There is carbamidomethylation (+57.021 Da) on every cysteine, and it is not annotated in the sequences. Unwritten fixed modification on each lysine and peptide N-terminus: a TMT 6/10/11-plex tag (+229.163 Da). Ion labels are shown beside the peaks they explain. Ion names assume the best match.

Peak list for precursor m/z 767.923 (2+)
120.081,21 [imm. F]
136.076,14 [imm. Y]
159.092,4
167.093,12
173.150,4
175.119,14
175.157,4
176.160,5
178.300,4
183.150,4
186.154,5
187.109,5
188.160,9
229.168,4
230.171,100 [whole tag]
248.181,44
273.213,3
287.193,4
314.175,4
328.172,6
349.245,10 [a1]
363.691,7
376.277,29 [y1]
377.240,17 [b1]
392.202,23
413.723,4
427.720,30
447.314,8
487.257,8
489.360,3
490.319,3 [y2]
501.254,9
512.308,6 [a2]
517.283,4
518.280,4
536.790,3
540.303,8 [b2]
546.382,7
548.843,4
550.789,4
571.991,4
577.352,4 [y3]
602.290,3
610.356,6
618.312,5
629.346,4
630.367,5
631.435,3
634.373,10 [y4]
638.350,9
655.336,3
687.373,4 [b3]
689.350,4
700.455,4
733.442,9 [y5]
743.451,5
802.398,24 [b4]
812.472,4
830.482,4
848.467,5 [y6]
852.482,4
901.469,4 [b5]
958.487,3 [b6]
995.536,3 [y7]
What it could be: {"FYFDVGSNK": "99%"}
Molecular formula: C67[13C]8H109N13[15N]2O19
Theoretical neutral mass: 1533.8233 Da
Share of listed intensity explained: 46%
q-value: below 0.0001
Species: Mus musculus
Precursor neutral mass: 1533.831 Da
Residues whose order the peaks leave open: none

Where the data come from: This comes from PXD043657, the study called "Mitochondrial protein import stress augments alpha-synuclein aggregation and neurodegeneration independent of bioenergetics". The sample analysed here came from Mus musculus. Conditions of this sample: material: spinal cord, Triton X-100 insoluble fraction; extract: 0.5% Triton X-100 insoluble fraction. Digestion protease: trypsin. MS/MS acquired on Orbitrap Fusion Lumos.